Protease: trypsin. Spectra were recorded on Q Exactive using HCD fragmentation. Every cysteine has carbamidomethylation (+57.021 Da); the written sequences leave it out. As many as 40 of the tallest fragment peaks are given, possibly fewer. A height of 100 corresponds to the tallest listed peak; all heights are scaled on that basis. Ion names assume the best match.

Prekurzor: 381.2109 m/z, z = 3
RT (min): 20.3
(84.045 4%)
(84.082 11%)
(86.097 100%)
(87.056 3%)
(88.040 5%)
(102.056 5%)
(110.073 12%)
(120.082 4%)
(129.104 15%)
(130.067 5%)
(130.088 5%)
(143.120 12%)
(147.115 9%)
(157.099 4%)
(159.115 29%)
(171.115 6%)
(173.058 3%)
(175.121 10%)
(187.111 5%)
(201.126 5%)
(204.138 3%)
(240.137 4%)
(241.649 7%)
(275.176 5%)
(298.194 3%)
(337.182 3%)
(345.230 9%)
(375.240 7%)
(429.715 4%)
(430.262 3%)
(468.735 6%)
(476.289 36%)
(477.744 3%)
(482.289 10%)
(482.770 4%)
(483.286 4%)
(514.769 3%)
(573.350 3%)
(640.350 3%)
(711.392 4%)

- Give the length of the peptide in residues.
  It contains 11 residues.

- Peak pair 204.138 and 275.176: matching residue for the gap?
  The gap equals 71.038 and corresponds to alanine (A), which has a residue mass of 71.037.

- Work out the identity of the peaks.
  84.08 immonium K-NH3; 86.10 immonium L/I; 88.04 immonium D; 110.07 immonium H; 129.10 y1-H2O; 130.09 y1-NH3; 143.12 a2; 147.12 y1; 171.12 b2; 187.11 y2-NH3; 204.14 y2; 275.18 y3; 429.72 y8^2+; 477.74 y9-NH3^2+; 482.77 y10-CH4SO^2+; 514.77 y10^2+; 640.35 y6; 711.39 y7

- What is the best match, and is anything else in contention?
  IGIM[+15.9949]AHIDAGK
Reliability: near certain
Other candidates: nothing close

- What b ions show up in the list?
  b2.